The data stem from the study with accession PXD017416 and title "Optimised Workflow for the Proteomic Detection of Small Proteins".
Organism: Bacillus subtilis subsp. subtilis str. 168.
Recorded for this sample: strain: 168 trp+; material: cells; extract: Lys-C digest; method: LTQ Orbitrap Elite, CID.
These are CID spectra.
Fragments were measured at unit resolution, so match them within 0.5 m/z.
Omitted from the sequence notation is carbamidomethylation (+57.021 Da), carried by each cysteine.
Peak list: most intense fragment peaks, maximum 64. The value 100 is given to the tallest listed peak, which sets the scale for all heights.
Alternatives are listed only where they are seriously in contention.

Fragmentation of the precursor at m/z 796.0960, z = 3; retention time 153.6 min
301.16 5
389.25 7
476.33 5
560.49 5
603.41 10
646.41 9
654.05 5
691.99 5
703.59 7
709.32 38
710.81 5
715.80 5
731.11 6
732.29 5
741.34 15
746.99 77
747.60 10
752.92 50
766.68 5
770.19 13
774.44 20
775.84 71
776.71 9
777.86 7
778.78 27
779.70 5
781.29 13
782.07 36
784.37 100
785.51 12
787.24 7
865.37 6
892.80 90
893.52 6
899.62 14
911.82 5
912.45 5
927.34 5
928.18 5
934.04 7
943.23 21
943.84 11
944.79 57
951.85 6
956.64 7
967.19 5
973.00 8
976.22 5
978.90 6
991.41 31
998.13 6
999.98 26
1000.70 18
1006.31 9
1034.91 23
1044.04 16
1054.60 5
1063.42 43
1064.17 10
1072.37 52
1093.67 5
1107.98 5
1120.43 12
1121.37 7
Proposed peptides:
  (carb)-SLGSNTPINMIRATLQGLSELK | fair
Precursor neutral mass: 2385.266 Da
Matched peaks:
301.16 → b3
389.25 → y3
476.33 → y4
603.41 → b6
646.41 → y6
741.34 → b14-H2O++
752.92 → y21+++
774.44 → y7
892.80 → y16++
899.62 → b17++
927.34 → b9
943.23 → y17++
999.98 → y18++ or b19++
1044.04 → y19++
1072.37 → y20++
1120.43 → b21++ or y21-NH3++